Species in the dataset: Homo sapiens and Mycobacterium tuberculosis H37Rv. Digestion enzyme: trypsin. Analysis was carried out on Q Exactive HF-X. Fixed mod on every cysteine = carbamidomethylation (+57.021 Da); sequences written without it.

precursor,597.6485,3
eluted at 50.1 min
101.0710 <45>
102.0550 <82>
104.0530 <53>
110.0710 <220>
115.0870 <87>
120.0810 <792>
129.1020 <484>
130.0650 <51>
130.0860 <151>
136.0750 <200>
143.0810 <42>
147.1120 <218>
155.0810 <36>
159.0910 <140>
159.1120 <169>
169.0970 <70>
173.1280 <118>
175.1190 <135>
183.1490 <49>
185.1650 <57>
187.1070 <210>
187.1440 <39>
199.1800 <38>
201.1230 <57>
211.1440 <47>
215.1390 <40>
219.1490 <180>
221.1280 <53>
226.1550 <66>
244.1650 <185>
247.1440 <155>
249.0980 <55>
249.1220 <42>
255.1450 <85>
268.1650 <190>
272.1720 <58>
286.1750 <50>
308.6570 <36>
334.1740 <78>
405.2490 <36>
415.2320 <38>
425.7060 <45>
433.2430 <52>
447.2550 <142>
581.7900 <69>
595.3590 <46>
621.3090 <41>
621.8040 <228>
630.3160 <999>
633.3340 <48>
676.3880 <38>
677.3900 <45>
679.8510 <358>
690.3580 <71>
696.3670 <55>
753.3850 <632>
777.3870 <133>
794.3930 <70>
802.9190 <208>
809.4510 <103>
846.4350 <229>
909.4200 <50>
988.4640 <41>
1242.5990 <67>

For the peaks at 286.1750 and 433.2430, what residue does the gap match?
Here the gap is 147.0680, a match for phenylalanine (F) with its residue mass of 147.0684.

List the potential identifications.
VSVFVPPRDGFFGNPR
How sure: firm

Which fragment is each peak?
120.08 [Imm-F], 159.11 [a2], 169.10 [b2-H2O], 175.12 [y1], 187.11 [b2], 219.15 [int(VF-CO)], 247.14 [int(VF)], 255.15 [y2-NH3], 268.17 [b3-H2O], 272.17 [y2], 286.18 [b3], 334.17 [int(SVF)], 405.25 [a4], 415.23 [b4-H2O], 433.24 [b4], 581.79 [y10(2+)], 621.31 [y11-H2O(2+)], 621.80 [y11-NH3(2+)], 630.32 [y11(2+)], 679.85 [y12(2+)], 753.39 [y13(2+)], 794.39 [y7], 802.92 [y14(2+)], 846.44 [y15(2+)], 909.42 [y8], 1242.60 [y11-NH3]

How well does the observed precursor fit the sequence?
theoretical_mz=597.6494; error=-1.5 ppm.